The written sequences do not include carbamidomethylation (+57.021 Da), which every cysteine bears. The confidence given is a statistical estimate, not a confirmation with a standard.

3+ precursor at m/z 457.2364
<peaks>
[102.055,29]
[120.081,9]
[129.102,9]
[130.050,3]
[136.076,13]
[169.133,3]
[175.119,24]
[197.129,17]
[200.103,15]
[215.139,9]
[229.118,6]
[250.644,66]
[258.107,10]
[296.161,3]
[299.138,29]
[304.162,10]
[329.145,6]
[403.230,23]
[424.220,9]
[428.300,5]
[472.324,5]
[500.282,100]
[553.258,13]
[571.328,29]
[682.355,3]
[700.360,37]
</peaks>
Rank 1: ELAQEVEAPVER
Match probability: 0.99
Modified residues: none
Matched intensity: 79%
Backbone bonds with an ion: 5 of 11
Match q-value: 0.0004
Protein match: Translation initiation factor IF-2 (infB, Q88DV7)
Precursor neutral mass: 1368.687 Da
Residues whose order the peaks leave open: E1-V6, E7-A8
Interpreted peaks: 102.055 = a1, 169.133 = int. PV-CO, 175.119 = y1, 197.129 = int. PV, 200.103 = int. AQ, 215.139 = a2, 229.118 = int. EV, 250.644 = y4^2, 258.107 = int. QE, 296.161 = b3-H2O, 304.162 = y2, 329.145 = int. AQE, 403.230 = y3, 424.220 = b4-H2O, 500.282 = y4, 553.258 = b5-H2O, 682.355 = y6-H2O, 700.360 = y6

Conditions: Sample origin: Pseudomonas putida KT2440. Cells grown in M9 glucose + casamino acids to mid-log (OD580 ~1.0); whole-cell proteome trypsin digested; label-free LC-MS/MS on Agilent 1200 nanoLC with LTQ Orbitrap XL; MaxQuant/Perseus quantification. The sample: strain: PaW85 (KT2440 isogenic); material: whole cells; genotype: wild type; medium: M9 glucose + casamino acids; time: mid-log phase. The proteins underwent trypsin digestion. Instrument used: LTQ Orbitrap XL.